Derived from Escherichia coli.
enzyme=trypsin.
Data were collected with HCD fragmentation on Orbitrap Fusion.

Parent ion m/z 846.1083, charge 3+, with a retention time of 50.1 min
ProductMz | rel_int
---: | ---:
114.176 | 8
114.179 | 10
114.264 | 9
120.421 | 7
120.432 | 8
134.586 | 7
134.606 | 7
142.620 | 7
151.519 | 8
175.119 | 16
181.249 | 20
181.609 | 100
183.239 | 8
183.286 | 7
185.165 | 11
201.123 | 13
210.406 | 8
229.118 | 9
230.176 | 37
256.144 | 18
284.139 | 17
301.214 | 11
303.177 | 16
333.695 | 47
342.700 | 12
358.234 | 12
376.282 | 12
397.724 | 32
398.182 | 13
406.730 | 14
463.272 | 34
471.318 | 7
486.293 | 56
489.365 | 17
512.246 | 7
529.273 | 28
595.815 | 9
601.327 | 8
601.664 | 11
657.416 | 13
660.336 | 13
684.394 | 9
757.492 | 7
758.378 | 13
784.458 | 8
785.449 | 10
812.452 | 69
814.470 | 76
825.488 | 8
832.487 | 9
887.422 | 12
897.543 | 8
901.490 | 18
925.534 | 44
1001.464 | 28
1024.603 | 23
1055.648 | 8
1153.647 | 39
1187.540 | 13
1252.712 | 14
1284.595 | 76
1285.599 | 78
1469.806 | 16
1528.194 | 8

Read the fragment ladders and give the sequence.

Neutral precursor mass: 2535.303 Da, from m/z 846.1083 at charge 3+.

y ladder, read from the C-terminal end, beginning with water plus a proton (19.018):
y1 175.119: +156.101 = R
y2 303.177: +128.058 = Q
y4 529.273: +226.096 = a gap consistent with E + P
y6 758.378: +229.105 = a gap consistent with Q + T
y7 887.422: +129.044 = E
y8 1001.464: +114.042 = N
y9 1187.540: +186.076 = W
y10 1284.595: +97.055 = P
Gap from the last y ion to MH+: 1251.72 = a stretch that the mass alone does not identify

b ions: N-terminus first, starting mass one proton (1.007):
b1 358.234: +357.227 = Q with the terminal +229.16
b2 486.293: +128.059 = Q
b4 684.394: +198.101 = a gap consistent with P + T
b5 812.452: +128.058 = Q
b6 925.534: +113.082 = L/I
b7 1024.603: +99.069 = V
b8 1153.647: +129.044 = E
b9 1252.712: +99.065 = V

Together the steps give (+229.16)-QQ[198.101 Da]QLVEVPWNE[229.105 Da][226.096 Da]QR, with each open stretch written as its mass. I and L are not distinguished.

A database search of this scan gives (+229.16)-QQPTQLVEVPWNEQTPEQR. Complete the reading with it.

Gap 198.101 -> PT (198.100)
Gap 229.105 -> QT (229.106)
Gap 226.096 -> PE (226.095)
Calculated mass 2535.292 Da; observed 2535.303 Da.

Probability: 99%
Marked peaks:
175.119 → y1 +R
303.177 → y2 +Q
529.273 → y4 +PE
758.378 → y6 +QT
887.422 → y7 +E
1001.464 → y8 +N
1187.540 → y9 +W
1284.595 → y10 +P
358.234 → b1 +(+229.16)-Q
486.293 → b2 +Q
684.394 → b4 +PT
812.452 → b5 +Q
925.534 → b6 +L
1024.603 → b7 +V
1153.647 → b8 +E
1252.712 → b9 +V
512.246 → y4-17
897.543 → a6
398.182 → internal PWN
1285.599 → y10 M+1